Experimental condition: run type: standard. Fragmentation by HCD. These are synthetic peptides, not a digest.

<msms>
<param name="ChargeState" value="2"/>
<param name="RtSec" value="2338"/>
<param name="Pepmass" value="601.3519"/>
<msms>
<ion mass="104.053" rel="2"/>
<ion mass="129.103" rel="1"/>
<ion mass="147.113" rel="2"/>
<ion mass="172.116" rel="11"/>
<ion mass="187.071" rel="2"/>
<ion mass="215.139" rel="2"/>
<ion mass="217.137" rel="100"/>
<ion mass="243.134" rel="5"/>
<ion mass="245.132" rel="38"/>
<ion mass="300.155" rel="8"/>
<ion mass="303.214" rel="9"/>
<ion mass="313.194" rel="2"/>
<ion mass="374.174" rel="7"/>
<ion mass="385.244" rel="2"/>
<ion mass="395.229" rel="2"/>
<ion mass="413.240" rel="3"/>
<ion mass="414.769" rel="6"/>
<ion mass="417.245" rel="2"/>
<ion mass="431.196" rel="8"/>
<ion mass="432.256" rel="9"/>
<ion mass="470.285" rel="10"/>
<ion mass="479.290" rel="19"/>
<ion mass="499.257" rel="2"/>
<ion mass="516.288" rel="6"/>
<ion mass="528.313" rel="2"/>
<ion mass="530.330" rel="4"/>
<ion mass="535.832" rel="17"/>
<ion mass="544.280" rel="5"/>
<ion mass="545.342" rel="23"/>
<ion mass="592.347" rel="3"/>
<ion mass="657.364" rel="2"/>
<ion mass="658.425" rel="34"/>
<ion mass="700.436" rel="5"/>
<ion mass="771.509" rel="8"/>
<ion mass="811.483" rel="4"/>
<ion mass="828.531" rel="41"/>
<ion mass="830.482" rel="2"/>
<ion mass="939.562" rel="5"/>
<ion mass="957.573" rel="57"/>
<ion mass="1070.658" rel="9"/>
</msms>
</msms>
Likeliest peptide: MLEGLLLERK
Probability correct: 99%
Calculated monoisotopic mass: 1200.6900 Da; Precursor mass error: -0.7 ppm; Matched intensity: 92%; Bond coverage: 9 of 9; Neutral mass: 1200.689 Da; Residues the ladder does not order: none
Annotated peaks:
ion	m/z
a2+	217.137
y8+	957.573
y7+	828.531
b2+	245.132
y5+	658.425
y4+	545.342
y8++	479.290
y9++	535.832
y8-H2O++	470.285
y3+	432.256
y2+	303.214
y9+	1070.658
internal LEG	300.155
b4+	431.196
y6+	771.509
b3+	374.174
a5+	516.288
y7++	414.769
y8-H2O+	939.562
internal LE	243.134
b5+	544.280
internal LEGL	413.240
precursor-H2O++	592.347
M immonium	104.053
internal LE-CO	215.139
y1+	147.113
b6+	657.364
internal EG	187.071
y4-NH3+	528.313
y1-H2O+	129.103